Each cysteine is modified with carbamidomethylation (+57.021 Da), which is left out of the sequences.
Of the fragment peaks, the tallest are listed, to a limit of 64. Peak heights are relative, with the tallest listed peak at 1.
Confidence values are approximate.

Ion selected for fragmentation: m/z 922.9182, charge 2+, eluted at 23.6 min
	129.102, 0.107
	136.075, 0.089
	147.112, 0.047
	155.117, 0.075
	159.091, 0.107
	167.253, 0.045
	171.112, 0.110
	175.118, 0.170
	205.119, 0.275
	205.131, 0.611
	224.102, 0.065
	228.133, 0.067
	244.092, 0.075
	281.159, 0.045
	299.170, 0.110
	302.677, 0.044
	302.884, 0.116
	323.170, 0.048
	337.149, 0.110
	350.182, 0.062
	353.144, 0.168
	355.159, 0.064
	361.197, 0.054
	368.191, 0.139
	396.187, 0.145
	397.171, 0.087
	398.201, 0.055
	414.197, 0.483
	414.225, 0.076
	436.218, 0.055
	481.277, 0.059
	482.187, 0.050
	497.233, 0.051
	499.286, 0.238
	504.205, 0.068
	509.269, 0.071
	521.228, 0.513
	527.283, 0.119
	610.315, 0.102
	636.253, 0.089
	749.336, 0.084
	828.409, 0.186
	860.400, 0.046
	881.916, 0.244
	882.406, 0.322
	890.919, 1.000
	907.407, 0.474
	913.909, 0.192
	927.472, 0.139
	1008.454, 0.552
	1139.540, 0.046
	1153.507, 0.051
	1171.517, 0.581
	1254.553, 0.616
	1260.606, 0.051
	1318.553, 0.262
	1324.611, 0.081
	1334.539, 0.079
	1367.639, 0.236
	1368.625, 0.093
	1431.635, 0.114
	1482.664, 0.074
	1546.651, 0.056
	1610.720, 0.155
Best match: [Acetyl]-KGADIM[Oxidation]YTGTLDCWR
Match probability: 90%
Modified residues: acetylation on the N-terminus and oxidation on M6
Calculated monoisotopic mass: 1843.8233 Da
Precursor error: -0.8 ppm
Intensity explained: 68%
Backbone bonds with an ion: 13 of 14
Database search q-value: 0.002
Protein: ADP/ATP translocase 1 (Slc25a4, P48962)
Location: 245-259
Species: Mus musculus
Neutral mass: 1843.822 Da
Peak identities: 890.919 precursor-64^2, 1254.553 y10-64, 1171.517 y9, 1008.454 y8, 521.228 y3, 414.197 b4, 907.407 y7, 1318.553 y10, 499.286 a5, 1367.639 y11-64, 913.909 precursor-18^2, 175.118 y1, 1610.720 y14-64, 396.187 b4-18, 527.283 b5, 1431.635 y11, 299.170 b3, 171.112 b1, 159.091 Imm-W, 610.315 b6-64, 136.075 Imm-Y, 636.253 y4, 397.171 b4-17, 749.336 y5, 1324.611 b12, 244.092 int GAD, 1482.664 y12-64, 509.269 b5-18, 504.205 y3-17, 228.133 b2, 1546.651 y12, 361.197 y2, 1153.507 y9-18, 1260.606 b12-64, 281.159 b3-18

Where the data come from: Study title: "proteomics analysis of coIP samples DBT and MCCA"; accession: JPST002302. The sample under study is from Mus musculus. Recorded for this sample: genotype: wild type; treatment: anti-MCCA antibody pull-down. Proteins were digested with trypsin. Measured on Q Exactive (HCD).